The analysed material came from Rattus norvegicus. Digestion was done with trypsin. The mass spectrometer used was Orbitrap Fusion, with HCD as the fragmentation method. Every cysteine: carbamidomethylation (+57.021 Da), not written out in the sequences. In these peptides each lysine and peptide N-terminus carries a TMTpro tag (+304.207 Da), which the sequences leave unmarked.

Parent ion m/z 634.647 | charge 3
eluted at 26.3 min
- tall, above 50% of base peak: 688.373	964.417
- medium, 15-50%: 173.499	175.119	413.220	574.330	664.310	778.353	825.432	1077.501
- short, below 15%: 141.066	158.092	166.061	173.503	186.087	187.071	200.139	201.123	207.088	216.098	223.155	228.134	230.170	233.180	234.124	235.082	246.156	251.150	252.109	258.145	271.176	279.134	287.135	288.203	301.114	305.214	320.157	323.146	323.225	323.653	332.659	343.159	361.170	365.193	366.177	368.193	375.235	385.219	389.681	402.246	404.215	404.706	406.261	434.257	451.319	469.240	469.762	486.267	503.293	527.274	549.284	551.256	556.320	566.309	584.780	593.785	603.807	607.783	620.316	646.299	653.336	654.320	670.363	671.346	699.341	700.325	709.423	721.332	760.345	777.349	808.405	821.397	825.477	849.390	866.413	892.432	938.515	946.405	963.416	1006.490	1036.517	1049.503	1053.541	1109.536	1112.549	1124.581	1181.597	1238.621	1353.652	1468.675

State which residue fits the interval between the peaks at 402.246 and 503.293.
Subtraction gives 101.047, which matches the residue mass of threonine (T) (101.048).

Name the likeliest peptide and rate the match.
{"EDDGGADLHNATNLR": "99%"}

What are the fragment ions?
y1-17 158.092 | y1 175.119 | int. NA 186.087 | int. AD 187.071 | int. NL-28 200.139 | int. TN 216.098 | int. LH-28 223.155 | int. NL 228.134 | int. LH 251.150 | int. HN 252.109 | y2-17 271.176 | int. NAT 287.135 | y2 288.203 | int. DGGA 301.114 | intact tag 305.214 | int. HNA 323.146 | int. LHN 365.193 | int. DLH 366.177 | y3-17 385.219 | y3 402.246 | y7-18^2 404.215 | y7-17^2 404.706 | a1 406.261 | y7^2 413.220 | b1 434.257 | y8^2 469.762 | y4-17 486.267 | y4 503.293 | y9^2 527.274 | b2 549.284 | y5-18 556.320 | y5 574.330 | b9^2 607.783 | b3-18 646.299 | b3 664.310 | y6-18 670.363 | y6-17 671.346 | y6 688.373 | b11^2 700.325 | b4 721.332 | b5-18 760.345 | b5 778.353 | y7-17 808.405 | a6 821.397 | y7 825.432 | b6 849.390 | y8 938.515 | b7-18 946.405 | b7 964.417 | y9-17 1036.517 | a8 1049.503 | y9 1053.541 | b8 1077.501 | y10 1124.581 | y11 1181.597 | y12 1238.621 | y13 1353.652 | y14 1468.675